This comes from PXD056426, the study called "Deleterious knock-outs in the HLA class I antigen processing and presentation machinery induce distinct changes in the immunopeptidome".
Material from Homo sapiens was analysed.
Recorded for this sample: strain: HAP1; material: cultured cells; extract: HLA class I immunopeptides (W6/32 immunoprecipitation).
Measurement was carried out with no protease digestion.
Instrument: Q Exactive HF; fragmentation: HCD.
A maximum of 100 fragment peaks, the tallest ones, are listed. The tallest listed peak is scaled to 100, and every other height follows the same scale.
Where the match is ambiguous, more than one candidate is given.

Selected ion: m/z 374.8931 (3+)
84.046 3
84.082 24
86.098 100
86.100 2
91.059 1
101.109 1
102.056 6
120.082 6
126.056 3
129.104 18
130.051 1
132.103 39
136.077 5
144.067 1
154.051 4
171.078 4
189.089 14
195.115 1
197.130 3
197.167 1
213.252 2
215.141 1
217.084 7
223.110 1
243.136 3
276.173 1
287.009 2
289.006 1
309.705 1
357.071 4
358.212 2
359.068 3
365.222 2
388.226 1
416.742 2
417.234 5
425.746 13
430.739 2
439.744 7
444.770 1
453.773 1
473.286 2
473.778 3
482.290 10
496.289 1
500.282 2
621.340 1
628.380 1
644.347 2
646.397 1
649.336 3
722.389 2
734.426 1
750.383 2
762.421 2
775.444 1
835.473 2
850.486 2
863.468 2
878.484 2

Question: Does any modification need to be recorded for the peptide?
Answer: No, nothing to report.

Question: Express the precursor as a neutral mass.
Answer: Evaluating 3 × (m/z − 1.00728) gives 1121.657 Da.

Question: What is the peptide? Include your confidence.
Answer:
- KTLERSYLL (0.98)

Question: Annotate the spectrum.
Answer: 84.05 [imm(E-H2O)], 84.08 [imm(K-NH3)], 86.10 [imm(L/I)], 101.11 [a1], 102.06 [imm(E)], 132.10 [y1], 136.08 [imm(Y)], 197.13 [int(TL-H2O)], 215.14 [int(TL)], 243.14 [int(LE)], 358.21 [b6(2+)], 430.74 [b7-H2O(2+)], 439.74 [b7(2+)], 496.29 [b8(2+)], 500.28 [int(TLER)], 628.38 [b5], 762.42 [y6-H2O], 850.49 [a7], 878.48 [b7]

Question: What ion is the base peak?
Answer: The m/z 86.098 peak is imm(L/I), meaning the immonium ion of leucine or isoleucine.

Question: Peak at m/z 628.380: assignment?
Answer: The annotation at m/z 628.380 is b5, which stands for the first 5 residues (KTLER), charge 1+.

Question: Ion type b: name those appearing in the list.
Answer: b5, b6, b7 and b8.